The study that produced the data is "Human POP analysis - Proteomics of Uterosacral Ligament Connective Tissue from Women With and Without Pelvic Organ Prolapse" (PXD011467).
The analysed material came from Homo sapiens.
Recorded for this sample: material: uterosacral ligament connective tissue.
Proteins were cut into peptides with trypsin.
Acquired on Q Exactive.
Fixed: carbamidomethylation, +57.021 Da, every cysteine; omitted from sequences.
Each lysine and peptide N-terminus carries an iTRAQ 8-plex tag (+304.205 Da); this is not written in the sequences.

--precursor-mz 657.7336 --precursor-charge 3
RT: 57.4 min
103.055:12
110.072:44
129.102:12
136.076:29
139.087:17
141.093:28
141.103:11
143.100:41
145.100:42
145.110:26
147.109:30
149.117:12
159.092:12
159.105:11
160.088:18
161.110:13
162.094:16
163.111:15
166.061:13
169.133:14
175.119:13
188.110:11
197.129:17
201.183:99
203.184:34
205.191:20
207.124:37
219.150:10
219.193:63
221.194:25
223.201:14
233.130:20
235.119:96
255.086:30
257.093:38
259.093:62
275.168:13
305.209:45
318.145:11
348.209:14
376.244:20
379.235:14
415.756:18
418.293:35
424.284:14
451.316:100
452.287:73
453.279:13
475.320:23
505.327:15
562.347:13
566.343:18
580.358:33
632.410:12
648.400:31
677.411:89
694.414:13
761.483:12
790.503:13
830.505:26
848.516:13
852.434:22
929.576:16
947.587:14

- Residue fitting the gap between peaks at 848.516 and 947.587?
  Difference 99.071, in line with valine (V) (residue mass 99.068).

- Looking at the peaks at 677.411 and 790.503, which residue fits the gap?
  The spacing comes out at 113.092. That corresponds to leucine or isoleucine (L/I), residue mass 113.084.

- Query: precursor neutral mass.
  1970.179 Da, where the mass equals 3 times (m/z − 1.00728).

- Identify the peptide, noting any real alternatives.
  #1 FPVISVPHLPEK (99%)

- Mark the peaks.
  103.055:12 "n/a"
110.072:44 "immonium H"
129.102:12 "n/a"
136.076:29 "n/a"
139.087:17 "n/a"
141.093:28 "n/a"
141.103:11 "n/a"
143.100:41 "n/a"
145.100:42 "n/a"
145.110:26 "n/a"
147.109:30 "n/a"
149.117:12 "n/a"
159.092:12 "n/a"
159.105:11 "n/a"
160.088:18 "n/a"
161.110:13 "n/a"
162.094:16 "n/a"
163.111:15 "n/a"
166.061:13 "n/a"
169.133:14 "n/a"
175.119:13 "n/a"
188.110:11 "n/a"
197.129:17 "n/a"
201.183:99 "n/a"
203.184:34 "n/a"
205.191:20 "n/a"
207.124:37 "n/a"
219.150:10 "n/a"
219.193:63 "n/a"
221.194:25 "n/a"
223.201:14 "n/a"
233.130:20 "n/a"
235.119:96 "n/a"
255.086:30 "n/a"
257.093:38 "n/a"
259.093:62 "n/a"
275.168:13 "n/a"
305.209:45 "tag ion"
318.145:11 "n/a"
348.209:14 "n/a"
376.244:20 "n/a"
379.235:14 "n/a"
415.756:18 "n/a"
418.293:35 "n/a"
424.284:14 "a1"
451.316:100 "y1"
452.287:73 "n/a"
453.279:13 "n/a"
475.320:23 "n/a"
505.327:15 "n/a"
562.347:13 "y7++"
566.343:18 "n/a"
580.358:33 "y2"
632.410:12 "n/a"
648.400:31 "b3"
677.411:89 "y3"
694.414:13 "n/a"
761.483:12 "b4"
790.503:13 "y4"
830.505:26 "b5-H2O"
848.516:13 "b5"
852.434:22 "n/a"
929.576:16 "b6-H2O"
947.587:14 "b6"

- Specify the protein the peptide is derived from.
  Sorting nexin-18 (SNX18, Q96RF0), residues 327 to 338.

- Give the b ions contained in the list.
  b3, b4, b5 and b6.

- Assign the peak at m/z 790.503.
  The signal at m/z 790.503 is annotated y4: the last 4 residues (LPEK), charge 1+.

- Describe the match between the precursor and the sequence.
  The theoretical m/z is 657.7344, which gives an error of -1.3 ppm.